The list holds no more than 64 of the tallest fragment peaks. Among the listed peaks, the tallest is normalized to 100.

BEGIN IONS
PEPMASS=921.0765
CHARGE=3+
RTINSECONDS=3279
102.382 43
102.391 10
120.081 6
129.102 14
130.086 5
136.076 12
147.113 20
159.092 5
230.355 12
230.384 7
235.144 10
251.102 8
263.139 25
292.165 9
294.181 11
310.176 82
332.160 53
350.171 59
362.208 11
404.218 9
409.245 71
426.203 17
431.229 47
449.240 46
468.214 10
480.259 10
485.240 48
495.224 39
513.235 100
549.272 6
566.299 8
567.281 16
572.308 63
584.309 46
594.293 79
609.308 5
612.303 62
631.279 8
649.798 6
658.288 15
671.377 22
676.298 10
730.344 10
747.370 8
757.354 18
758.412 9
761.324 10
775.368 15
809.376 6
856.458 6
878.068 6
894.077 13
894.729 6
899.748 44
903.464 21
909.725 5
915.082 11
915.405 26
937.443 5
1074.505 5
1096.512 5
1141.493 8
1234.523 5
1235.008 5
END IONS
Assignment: EIRSQLECHSDQNM[+15.9949]HQAEEWFK
Match confidence: probable, 90%
Runners-up: n/a
Precursor error: +2.0 ppm
Matched intensity: 15%
Cleavages seen: 11 of 21
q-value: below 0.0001
Organism: Mus musculus
Residues whose order the peaks leave open: I2-E7, C8-H9, S10-D11, Q12-M14, A17-E18
Labelled peaks:
147.113  y1 +K
294.181  y2 +F
480.259  y3 +W
609.308  y4 +E
809.376  y6 +AE
937.443  y7 +Q
1074.505  y8 +H
878.068  y21+++
856.458  b7
1096.512  b9 +CH
649.798  b11++ +SD
1141.493  b19++
1234.523  b20++ +W
129.102  y1-H2O
130.086  y1-NH3
899.748  precursor-CH4SO+++
915.082  precursor-H2O+++
915.405  precursor-NH3+++
120.081  Imm-F
159.092  Imm-W

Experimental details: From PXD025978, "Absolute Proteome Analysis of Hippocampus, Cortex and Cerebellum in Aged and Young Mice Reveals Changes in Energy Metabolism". The sample originates from Mus musculus. Conditions of this sample: strain: C57BL/10J; extract: SDS lysate, MED FASP LysC and trypsin digest. Protease for the digest: trypsin. The spectra come from Q Exactive HF, and fragmentation was by HCD.